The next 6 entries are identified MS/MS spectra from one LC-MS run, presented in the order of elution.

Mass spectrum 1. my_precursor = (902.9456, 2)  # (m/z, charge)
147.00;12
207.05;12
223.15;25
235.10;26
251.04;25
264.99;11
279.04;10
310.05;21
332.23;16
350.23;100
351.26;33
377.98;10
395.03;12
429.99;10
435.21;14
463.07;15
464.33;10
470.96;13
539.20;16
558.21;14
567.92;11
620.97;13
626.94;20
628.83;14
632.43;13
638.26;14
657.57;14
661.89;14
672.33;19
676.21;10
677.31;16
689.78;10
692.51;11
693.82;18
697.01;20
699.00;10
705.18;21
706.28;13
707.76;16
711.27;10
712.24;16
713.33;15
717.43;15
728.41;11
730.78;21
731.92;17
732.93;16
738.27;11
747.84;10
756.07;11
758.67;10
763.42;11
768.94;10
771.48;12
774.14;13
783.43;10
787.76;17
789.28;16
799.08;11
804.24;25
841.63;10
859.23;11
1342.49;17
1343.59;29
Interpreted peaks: y1 147.00, y2 310.05, y4 539.20, y5 638.26, y10 1342.49, y11^2 728.41, b3 350.23, b4 463.07, b3-18 332.23, a4 435.21, b3 iso1 351.26
Matches: {"LVHLPHC(+57.02)YFVNDYK": "99%"}
Modified residues: carbamidomethylation on C7; Precursor mass error: -0.0 ppm; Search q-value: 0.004; Observed mass: 1803.877 Da; Order not fixed by the main ion series: L1-H3, P5-F9, N11-D12

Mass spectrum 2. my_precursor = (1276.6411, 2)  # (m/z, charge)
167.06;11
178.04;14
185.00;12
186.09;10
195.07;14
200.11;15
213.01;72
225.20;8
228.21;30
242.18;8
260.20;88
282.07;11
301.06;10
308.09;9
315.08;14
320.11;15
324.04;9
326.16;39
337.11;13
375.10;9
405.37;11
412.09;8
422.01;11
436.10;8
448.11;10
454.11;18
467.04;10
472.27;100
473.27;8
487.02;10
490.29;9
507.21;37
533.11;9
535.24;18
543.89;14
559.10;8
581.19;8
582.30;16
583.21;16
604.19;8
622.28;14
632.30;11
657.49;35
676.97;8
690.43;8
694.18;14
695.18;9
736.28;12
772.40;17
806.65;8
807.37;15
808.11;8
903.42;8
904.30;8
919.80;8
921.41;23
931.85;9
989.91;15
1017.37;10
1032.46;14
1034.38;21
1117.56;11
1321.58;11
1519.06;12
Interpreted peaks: y2 260.20, y3 375.10, y4 472.27, y6 657.49, y7 772.40, y9 1032.46, b2 228.21, b5 535.24, b6 622.28, b7 736.28, b8 807.37, b9 921.41, b10 1034.38, b13 1321.58, y2-18 242.18, y5-18 582.30, y5-17 583.21, b6-18 604.19, b9-18 903.42, b9-17 904.30, b11-18 1117.56, a2 200.11, a5 507.21, y4 iso1 473.27
Matches: {"LNIGHSNANITGEQALFDGQPDLK": "99%"}
Modified residues: none; Precursor mass error: +0.4 ppm; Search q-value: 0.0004; Observed mass: 2551.268 Da; Order not fixed by the main ion series: L1-N2, I3-H5, T11-E13, Q14-A15, L16-F17, G19-Q20, L23-K24

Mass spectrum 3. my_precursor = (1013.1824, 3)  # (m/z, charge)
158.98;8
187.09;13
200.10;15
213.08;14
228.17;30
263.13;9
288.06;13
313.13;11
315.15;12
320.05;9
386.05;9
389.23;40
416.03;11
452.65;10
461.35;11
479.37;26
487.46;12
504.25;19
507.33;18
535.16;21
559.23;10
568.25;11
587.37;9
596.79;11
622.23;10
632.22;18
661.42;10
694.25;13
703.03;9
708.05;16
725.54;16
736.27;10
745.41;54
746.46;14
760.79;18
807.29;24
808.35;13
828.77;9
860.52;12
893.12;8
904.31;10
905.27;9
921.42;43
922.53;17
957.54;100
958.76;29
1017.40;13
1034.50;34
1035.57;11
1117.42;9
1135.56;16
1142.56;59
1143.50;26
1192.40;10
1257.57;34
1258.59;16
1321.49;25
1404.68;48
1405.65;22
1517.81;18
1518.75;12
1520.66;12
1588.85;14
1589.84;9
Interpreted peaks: y3 389.23, y4 504.25, y5 632.22, y6 745.41, y7 860.52, y8 957.54, y8^2 479.37, y10 1142.56, y11 1257.57, y12 1404.68, y12^2 703.03, y13 1517.81, y14 1588.85, b2 228.17, b5 535.16, b6 622.23, b7 736.27, b8 807.29, b9 921.42, b9^2 461.35, b10 1034.50, b11 1135.56, b11^2 568.25, b12^2 596.79, b13 1321.49, b13^2 661.42, b14^2 725.54, b15 1520.66, b15^2 760.79, b9-17 904.31, b10-17 1017.40, a2 200.10, a3 313.13, y6 iso1 746.46, b8 iso1 808.35, b9 iso1 922.53, b10 iso1 1035.57, y10 iso1 1143.50, y11 iso1 1258.59, y13 iso1 1518.75, y14 iso1 1589.84
Matches: {"LNIGHSNANITGEQALFDGQPDLKDRIT": "99%"}
Modified residues: none; Precursor mass error: -0.4 ppm; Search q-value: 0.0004; Observed mass: 3036.525 Da; Order not fixed by the main ion series: L1-N2, I3-H5, G19-Q20, R26-T28

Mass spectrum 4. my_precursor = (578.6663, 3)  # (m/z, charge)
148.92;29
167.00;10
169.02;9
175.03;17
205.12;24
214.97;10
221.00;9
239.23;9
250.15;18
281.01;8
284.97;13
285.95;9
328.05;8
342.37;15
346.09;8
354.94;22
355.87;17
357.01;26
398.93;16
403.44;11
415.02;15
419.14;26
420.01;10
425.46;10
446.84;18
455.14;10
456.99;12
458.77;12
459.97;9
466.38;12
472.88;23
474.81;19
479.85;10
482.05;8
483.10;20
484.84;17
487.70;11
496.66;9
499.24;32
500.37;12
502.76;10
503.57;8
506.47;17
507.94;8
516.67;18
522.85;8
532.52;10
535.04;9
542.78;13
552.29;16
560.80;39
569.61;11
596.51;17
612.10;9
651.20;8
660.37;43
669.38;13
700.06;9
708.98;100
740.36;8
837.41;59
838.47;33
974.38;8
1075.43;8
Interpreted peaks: y1 175.03, y4 499.24, y4^2 250.15, y6 669.38, y7 740.36, y8 837.41, y8^2 419.14, y9 974.38, y9^2 487.70, y10 1075.43, y12^2 660.37, y13^2 708.98, b2 205.12, b4 415.02, y11^2 or y5 612.10, y4 iso1 500.37, y8 iso1 838.47
Matches: {"FGLPPFTHPAGLPVKR": "99%"}
Modified residues: none; Precursor mass error: -0.4 ppm; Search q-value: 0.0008; Observed mass: 1732.977 Da; Order not fixed by the main ion series: F1-G2, P5-F6, G11-L12, P13-K15

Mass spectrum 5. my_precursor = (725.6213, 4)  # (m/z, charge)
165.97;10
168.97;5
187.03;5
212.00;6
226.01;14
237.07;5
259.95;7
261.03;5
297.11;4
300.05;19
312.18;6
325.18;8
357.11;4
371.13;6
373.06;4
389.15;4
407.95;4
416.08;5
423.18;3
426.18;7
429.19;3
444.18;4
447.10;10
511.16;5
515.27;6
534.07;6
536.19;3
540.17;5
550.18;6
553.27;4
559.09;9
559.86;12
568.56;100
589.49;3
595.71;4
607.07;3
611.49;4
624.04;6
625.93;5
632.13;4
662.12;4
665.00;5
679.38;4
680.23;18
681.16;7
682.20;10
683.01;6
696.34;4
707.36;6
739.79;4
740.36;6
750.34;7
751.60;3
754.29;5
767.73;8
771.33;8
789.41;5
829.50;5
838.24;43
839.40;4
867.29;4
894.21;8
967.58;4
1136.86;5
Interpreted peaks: y2^2 165.97, y6 767.73, y10^2 568.56, y12^2 682.20, y14^2 789.41, y15^2 838.24, y15^3 559.09, b3 389.15, b7 867.29, b3-18 371.13
Matches: {"EMQYMIAVMQPVDIDPATVPKPNRR": "99%"}
Modified residues: none; Precursor mass error: +0.2 ppm; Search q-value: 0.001; Observed mass: 2898.456 Da; Order not fixed by the main ion series: E1-Q3, Y4-A7, V8-Q10, V12-D13, I14-D15, P16-V19, P20-N23

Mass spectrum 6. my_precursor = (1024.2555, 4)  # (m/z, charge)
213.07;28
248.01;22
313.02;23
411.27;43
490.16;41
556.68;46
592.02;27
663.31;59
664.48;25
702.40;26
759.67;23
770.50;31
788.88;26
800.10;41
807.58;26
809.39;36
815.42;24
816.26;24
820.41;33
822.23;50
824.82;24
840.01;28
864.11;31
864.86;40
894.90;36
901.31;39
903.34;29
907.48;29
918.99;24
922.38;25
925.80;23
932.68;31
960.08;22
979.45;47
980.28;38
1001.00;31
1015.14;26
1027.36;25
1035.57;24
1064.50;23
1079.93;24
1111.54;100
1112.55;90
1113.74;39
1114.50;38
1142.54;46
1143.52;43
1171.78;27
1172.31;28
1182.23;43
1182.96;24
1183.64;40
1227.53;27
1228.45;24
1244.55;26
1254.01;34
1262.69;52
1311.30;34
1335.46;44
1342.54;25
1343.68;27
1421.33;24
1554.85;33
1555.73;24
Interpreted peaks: y2 248.01, y3 411.27, y5 663.31, y6 800.10, y7 901.31, y9 1111.54, y10^2 592.02, b2 213.07, b7 809.39, b8 922.38, b9 979.45, b9^2 490.16, b10 1142.54, b12 1342.54, b14 1554.85, b23^2 1335.46, b21-18^2 1171.78, a11 1227.53, y5 iso1 664.48, b14 iso1 1555.73
Matches: {"DPERPITIGYISPDFFTHSVSYFIEAPLTHHDYTK": "99%"}
Modified residues: none; Precursor mass error: +0.8 ppm; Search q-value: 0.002; Observed mass: 4092.993 Da; Order not fixed by the main ion series: D1-P2, E3-T7, I11-S12, P13-D14, F15-F23, I24-E25, P27-L28, H31-D32, T34-K35

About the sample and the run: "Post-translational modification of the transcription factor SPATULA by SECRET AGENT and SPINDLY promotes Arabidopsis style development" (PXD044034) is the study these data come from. The sample was obtained from Arabidopsis thaliana. Sample details: material: inflorescence. The protease here was trypsin. The instrument in this experiment was Orbitrap Fusion; ions were fragmented by HCD. MS2 resolution: low (0.5 m/z tolerance).